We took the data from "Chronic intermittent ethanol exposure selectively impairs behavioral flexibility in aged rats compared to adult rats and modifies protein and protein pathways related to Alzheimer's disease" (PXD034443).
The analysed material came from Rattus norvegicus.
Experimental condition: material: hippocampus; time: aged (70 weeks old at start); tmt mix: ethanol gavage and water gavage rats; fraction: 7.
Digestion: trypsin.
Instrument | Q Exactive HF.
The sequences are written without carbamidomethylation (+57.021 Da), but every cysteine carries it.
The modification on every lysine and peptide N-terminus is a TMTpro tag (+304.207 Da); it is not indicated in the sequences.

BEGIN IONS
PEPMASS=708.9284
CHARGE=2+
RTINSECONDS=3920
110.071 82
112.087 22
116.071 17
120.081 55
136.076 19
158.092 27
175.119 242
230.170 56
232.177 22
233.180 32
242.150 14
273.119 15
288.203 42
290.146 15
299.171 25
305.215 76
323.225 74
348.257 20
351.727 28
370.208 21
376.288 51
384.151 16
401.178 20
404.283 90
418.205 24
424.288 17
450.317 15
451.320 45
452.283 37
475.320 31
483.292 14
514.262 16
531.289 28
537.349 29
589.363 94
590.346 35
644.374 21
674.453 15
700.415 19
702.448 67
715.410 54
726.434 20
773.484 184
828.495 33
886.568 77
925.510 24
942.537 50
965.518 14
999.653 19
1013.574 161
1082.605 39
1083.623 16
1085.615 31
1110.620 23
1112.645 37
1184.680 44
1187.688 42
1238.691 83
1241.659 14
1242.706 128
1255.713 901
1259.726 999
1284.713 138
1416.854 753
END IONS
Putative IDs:
* VANIAIIQDR: 99%
Modified residues: only the fixed ones; Mass error: +0.1 ppm; Backbone bonds with an ion: 9 of 9; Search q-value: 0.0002; Source protein: Leucine-rich repeat-containing protein 49 (Lrrc49, F7FG58); Organism: Rattus norvegicus; Precursor neutral mass: 1415.842 Da
Marked peaks: 175.119: y1; 290.146: y2; 418.205: y3; 531.289: y4; 644.374: y5; 715.410: y6; 828.495: y7; 942.537: y8; 1013.574: y9; 404.283: b1; 475.320: b2; 589.363: b3; 702.448: b4; 773.484: b5; 886.568: b6; 999.653: b7; 158.092: y1-NH3; 273.119: y2-NH3; 401.178: y3-NH3; 514.262: y4-NH3; 925.510: y8-NH3; 376.288: a1; 674.453: a4; 700.415: parent-NH3²⁺; 1416.854: parent; 299.171: int. ANI; 370.208: int. ANIA; 112.087: immonium R-NH3; 305.215: cleaved tag